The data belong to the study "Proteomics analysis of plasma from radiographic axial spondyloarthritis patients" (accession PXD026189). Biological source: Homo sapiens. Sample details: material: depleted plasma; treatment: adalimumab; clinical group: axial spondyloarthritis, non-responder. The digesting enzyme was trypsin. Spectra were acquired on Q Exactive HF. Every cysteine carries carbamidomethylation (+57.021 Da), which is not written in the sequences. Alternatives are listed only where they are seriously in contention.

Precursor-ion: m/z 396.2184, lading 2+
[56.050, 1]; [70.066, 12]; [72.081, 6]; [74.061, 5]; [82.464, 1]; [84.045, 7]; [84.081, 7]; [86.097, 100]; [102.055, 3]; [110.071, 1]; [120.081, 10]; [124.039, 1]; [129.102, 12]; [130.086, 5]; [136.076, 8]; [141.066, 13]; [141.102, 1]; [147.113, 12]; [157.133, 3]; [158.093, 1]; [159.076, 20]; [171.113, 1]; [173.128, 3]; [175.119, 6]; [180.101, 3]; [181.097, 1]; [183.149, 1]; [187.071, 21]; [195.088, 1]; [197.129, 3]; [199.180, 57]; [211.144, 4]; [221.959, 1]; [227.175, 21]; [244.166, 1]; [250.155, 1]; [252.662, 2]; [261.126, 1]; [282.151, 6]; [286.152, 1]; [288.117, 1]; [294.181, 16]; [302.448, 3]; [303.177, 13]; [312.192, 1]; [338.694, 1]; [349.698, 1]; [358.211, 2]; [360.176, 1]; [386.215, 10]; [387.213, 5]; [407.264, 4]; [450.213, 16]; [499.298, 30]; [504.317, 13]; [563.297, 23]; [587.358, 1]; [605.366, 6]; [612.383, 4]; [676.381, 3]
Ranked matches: {"GETPLFK": "near certain"}
Calculated monoisotopic mass: 790.4225 Da
Precursor mass error: -0.3 ppm
Explained intensity: 52%
Residues the ladder does not order: G1-E2
Marked peaks:
[56.050, 1] <?>; [70.066, 12] <P immonium>; [72.081, 6] <?>; [74.061, 5] <T immonium>; [82.464, 1] <?>; [84.045, 7] <E-18 immonium>; [84.081, 7] <K-17 immonium>; [86.097, 100] <L/I immonium>; [102.055, 3] <E immonium>; [110.071, 1] <?>; [120.081, 10] <F immonium>; [124.039, 1] <?>; [129.102, 12] <y1-18>; [130.086, 5] <y1-17>; [136.076, 8] <?>; [141.066, 13] <?>; [141.102, 1] <?>; [147.113, 12] <y1>; [157.133, 3] <?>; [158.093, 1] <?>; [159.076, 20] <a2>; [171.113, 1] <?>; [173.128, 3] <?>; [175.119, 6] <?>; [180.101, 3] <?>; [181.097, 1] <?>; [183.149, 1] <int. PL-28>; [187.071, 21] <b2>; [195.088, 1] <?>; [197.129, 3] <?>; [199.180, 57] <?>; [211.144, 4] <int. PL>; [221.959, 1] <?>; [227.175, 21] <?>; [244.166, 1] <?>; [250.155, 1] <?>; [252.662, 2] <y4^2+>; [261.126, 1] <?>; [282.151, 6] <?>; [286.152, 1] <?>; [288.117, 1] <b3>; [294.181, 16] <y2>; [302.448, 3] <?>; [303.177, 13] <?>; [312.192, 1] <int. TPL>; [338.694, 1] <?>; [349.698, 1] <?>; [358.211, 2] <int. PLF>; [360.176, 1] <?>; [386.215, 10] <?>; [387.213, 5] <prec-18^2+>; [407.264, 4] <y3>; [450.213, 16] <?>; [499.298, 30] <?>; [504.317, 13] <y4>; [563.297, 23] <?>; [587.358, 1] <y5-18>; [605.366, 6] <y5>; [612.383, 4] <?>; [676.381, 3] <?>